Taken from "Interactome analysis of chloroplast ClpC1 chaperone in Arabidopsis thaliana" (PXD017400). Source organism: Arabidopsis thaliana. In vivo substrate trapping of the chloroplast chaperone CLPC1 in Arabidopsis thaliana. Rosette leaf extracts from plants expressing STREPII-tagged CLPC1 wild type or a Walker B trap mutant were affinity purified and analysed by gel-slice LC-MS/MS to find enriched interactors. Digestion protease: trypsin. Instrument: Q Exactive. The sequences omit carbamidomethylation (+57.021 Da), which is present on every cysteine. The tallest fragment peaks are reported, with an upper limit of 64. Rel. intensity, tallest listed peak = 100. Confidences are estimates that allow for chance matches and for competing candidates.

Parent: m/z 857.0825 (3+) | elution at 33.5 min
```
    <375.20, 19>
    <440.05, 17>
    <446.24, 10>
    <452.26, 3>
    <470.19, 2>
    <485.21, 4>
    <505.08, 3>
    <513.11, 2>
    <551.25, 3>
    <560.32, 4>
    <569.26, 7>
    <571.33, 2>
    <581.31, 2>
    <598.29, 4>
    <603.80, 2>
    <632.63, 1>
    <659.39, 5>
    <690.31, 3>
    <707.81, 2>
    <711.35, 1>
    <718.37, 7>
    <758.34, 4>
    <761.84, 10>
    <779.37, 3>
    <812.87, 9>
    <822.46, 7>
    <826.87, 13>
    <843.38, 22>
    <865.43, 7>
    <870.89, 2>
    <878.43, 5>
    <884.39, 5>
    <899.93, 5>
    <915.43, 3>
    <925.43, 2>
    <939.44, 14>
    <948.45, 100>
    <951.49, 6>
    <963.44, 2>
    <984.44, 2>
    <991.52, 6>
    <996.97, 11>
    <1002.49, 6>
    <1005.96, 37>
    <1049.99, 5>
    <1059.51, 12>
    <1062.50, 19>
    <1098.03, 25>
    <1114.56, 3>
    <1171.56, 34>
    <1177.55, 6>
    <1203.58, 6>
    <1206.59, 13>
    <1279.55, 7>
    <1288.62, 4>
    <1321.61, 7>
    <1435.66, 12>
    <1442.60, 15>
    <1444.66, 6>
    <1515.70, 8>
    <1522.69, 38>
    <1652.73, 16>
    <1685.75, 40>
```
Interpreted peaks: y4 at 452.26, y5 at 581.31, y6 at 718.37, y7 at 865.43, y8 at 1002.49, y9 at 1059.51, y10 at 1206.59, y10^2 at 603.80, y11 at 1321.61, y12 at 1435.66, y13 at 1522.69, y13^2 at 761.84, y14 at 1685.75, y14^2 at 843.38, y15^2 at 899.93, y16^2 at 948.45, y17^2 at 1005.96, y18^2 at 1062.50, y19^2 at 1098.03, y20^2 at 1171.56, b3 at 375.20, b4 at 446.24, y16-H2O^2 at 939.44, y17-H2O^2 at 996.97, internal-PIYSND at 690.31
Possible sequences:
* NLFAIDPIYSNDFGHFHEAHPK (99%)
Mods: none
Elemental formula: C120H165N31O33
Calculated monoisotopic mass: 2568.2186 Da
Cleavages seen: 17 of 21
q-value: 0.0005
Specificity: one end was not made by the enzyme